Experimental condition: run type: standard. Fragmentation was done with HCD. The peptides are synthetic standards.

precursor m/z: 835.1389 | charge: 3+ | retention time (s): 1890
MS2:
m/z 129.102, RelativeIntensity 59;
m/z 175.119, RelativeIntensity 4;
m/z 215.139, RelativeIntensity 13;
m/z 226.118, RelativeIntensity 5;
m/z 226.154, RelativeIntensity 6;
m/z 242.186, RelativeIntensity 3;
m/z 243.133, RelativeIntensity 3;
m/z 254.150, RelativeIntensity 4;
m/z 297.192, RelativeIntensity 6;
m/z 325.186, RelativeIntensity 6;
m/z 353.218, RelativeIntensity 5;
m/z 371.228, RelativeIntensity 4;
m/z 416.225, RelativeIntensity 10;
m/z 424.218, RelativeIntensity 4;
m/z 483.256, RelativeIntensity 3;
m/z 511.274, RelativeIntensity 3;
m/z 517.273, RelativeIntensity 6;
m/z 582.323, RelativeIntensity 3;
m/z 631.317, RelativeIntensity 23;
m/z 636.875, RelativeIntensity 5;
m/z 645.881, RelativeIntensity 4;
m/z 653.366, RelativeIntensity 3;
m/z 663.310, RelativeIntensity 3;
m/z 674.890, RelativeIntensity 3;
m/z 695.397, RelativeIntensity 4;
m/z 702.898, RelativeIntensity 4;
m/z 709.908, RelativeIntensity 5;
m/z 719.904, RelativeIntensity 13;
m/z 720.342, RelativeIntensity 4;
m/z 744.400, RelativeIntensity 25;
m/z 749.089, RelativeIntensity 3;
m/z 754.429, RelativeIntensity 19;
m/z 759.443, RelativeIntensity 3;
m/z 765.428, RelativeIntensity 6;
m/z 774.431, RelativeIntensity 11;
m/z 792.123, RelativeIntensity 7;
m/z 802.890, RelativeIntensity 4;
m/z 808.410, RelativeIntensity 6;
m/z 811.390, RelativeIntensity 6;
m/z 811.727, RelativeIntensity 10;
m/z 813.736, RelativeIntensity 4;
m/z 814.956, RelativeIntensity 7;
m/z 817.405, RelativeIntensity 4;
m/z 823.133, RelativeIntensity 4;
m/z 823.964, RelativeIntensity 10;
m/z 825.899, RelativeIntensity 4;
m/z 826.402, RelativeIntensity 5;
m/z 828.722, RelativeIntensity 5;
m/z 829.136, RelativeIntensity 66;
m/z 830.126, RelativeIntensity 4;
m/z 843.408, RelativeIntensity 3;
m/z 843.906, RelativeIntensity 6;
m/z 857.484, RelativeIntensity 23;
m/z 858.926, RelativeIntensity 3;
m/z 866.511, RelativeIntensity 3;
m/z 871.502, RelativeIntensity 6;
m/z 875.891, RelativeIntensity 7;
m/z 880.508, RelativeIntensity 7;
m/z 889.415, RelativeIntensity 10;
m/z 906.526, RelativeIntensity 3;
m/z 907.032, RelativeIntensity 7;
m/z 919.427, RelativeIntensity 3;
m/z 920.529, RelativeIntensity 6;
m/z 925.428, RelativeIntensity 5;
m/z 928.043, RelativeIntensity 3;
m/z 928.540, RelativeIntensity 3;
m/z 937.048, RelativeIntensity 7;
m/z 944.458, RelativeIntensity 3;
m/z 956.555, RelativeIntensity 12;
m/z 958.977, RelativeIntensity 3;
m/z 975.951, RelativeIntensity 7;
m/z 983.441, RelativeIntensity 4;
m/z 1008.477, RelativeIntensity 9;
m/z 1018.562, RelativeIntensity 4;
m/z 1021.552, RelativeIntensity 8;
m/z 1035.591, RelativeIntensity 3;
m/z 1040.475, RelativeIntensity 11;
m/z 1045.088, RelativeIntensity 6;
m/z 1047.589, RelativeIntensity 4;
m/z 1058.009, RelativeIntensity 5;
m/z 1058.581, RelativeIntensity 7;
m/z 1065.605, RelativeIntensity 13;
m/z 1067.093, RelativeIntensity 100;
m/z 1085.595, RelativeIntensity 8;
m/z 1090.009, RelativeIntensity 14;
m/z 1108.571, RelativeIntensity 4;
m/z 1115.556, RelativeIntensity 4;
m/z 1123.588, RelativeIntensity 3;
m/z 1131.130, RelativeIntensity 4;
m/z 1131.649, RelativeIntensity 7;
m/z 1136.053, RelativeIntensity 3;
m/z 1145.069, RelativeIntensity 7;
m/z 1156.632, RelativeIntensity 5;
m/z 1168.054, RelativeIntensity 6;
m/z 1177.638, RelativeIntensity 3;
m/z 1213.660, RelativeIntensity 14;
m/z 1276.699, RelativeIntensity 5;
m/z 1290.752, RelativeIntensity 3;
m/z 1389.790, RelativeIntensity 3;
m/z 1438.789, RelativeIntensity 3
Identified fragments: y1 = 175.119 | a2 = 215.139 | internal KP = 226.154 | internal IK = 242.186 | b2 = 243.133 | b5-H2O++ = 254.150 | b3-H2O = 353.218 | b3 = 371.228 | y4 = 416.225 | internal PKGAE = 483.256 | y5 = 517.273 | internal PKGAEV = 582.323 | y6 = 631.317 | b12-H2O++ = 636.875 | b12++ = 645.881 | b14++ = 709.908 | y14++ = 719.904 | y7 = 744.400 | y22+++ = 754.429 | b15-H2O++ = 765.428 | b15++ = 774.431 | y23+++ = 792.123 | b16-H2O++ = 814.956 | b16++ = 823.964 | precursor-H2O+++ = 829.136 | y8 = 857.484 | b17-H2O++ = 871.502 | b17++ = 880.508 | b18-H2O++ = 928.043 | b18-NH3++ = 928.540 | b18++ = 937.048 | y9 = 956.555 | y20++ = 1018.562 | b20-H2O++ = 1035.591 | b10-H2O = 1047.589 | y21-NH3++ = 1058.581 | b10 = 1065.605 | y21++ = 1067.093 | y10 = 1085.595 | y22++ = 1131.130 | y11 = 1156.632 | y12 = 1213.660 | b12 = 1290.752 | y14 = 1438.789
Best candidate: EIKPGSRPTVPKGAEVLLNTPGSR, 0.99
Molecular formula: C109H187N33O34; Calculated mass: 2502.3918 Da; Precursor mass error: +1.2 ppm; Cleavages seen: 15 of 23; Observed mass: 2502.395 Da; Residues the ladder does not order: G5-V10, P11-K12, P21-S23